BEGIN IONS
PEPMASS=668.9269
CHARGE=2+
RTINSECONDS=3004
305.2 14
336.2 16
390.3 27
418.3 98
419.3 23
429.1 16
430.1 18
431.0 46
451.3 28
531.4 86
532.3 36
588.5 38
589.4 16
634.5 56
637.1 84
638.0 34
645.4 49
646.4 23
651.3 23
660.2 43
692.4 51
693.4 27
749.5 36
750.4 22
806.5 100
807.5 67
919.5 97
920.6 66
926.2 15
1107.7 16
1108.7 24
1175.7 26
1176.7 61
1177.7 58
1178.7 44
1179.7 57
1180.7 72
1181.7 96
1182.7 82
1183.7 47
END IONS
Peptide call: (tmtpro)-LLGGPGSK(tmtpro)
Match confidence: very high
Mods: a TMTpro tag on the N-terminus and a TMTpro tag on K8 | Calculated monoisotopic mass: 1335.8371 Da | Precursor mass error: +1.6 ppm | Explained intensity: 51% | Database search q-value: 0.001 | Protein: (3R)-3-hydroxyacyl-CoA dehydrogenase (HSD17B8, Q92506) | Precursor neutral mass: 1335.839 Da | Residues whose order the peaks leave open: P5-S7
Fragment assignments: y1 = 451.3 | y4 = 692.4 | y5 = 749.5 | y6 = 806.5 | y7 = 919.5 | b1 = 418.3 | b2 = 531.4 | b3 = 588.5 | b4 = 645.4 | a1 = 390.3 | parent-H2O++ = 660.2 | b1 iso1 = 419.3 | b2 iso1 = 532.3 | b3 iso1 = 589.4 | b4 iso1 = 646.4 | y4 iso1 = 693.4 | y5 iso1 = 750.4 | y6 iso1 = 807.5 | y7 iso1 = 920.6

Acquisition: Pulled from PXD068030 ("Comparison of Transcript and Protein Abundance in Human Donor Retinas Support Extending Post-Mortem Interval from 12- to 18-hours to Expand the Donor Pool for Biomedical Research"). Taxonomy: Homo sapiens. Sample details: material: retina (macular punch inferior to fovea); mixed in multiplex: post-mortem interval 12 h and 18 h, 7 donors; fraction: high pH fraction 34% acetonitrile. Digestion protease: trypsin. Peptides were fragmented with CID and the spectra were recorded on Orbitrap Eclipse. Fragments were measured at unit resolution, so match them within 0.5 m/z.